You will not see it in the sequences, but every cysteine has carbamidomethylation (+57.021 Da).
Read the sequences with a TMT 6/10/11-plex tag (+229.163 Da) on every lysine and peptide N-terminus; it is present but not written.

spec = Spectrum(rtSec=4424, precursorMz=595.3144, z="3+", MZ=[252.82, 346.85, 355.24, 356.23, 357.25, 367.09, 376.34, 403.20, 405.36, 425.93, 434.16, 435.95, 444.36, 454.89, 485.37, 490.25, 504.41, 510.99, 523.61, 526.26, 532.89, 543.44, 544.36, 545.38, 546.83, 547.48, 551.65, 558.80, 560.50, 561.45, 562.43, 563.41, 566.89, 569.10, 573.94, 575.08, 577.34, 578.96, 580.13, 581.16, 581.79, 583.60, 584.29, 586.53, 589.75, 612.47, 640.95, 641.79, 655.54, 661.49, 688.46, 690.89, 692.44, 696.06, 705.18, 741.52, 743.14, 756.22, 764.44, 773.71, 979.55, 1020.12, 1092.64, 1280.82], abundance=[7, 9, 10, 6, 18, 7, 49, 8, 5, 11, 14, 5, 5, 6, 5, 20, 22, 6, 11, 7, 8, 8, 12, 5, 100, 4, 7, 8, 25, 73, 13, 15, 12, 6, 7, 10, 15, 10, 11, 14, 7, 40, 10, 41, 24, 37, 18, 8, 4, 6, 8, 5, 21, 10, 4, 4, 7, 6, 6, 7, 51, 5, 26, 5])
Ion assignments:
y1 376.34
y2 504.41
y2²⁺ 252.82
y3 561.45
y4 692.44
y4²⁺ 346.85
b5²⁺ 425.93
b6 979.55
b6²⁺ 490.25
b7 1092.64
b7²⁺ 546.83
b8²⁺ 612.47
b9 1280.82
b9²⁺ 640.95
y3-H2O 543.44
y3-NH3 544.36
b10-H2O²⁺ 696.06
parent-H2O³⁺ 589.75
y3-NH3 isotope 545.38
y3 isotope 562.43
Call: QAEYEELMGQK
Estimated confidence: firm
Chemical formula: C72[13C]8H128N16[15N]2O25S
Calculated monoisotopic mass: 1782.9228 Da
Error: -0.8 ppm
Bonds covered: 6 of 10
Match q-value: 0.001
Precursor neutral mass: 1782.921 Da
Stretches of unproven order: Q1-E5

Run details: This one is from Mus musculus. Recorded for this sample: strain: Diversity Outbred; material: heart; mixed in run: 10 mice of ages 6, 12 and 18 months, both sexes. The protease here was trypsin. Instrument used: Orbitrap Fusion. Fragmentation used: CID. MS2 resolution: low (0.5 m/z tolerance).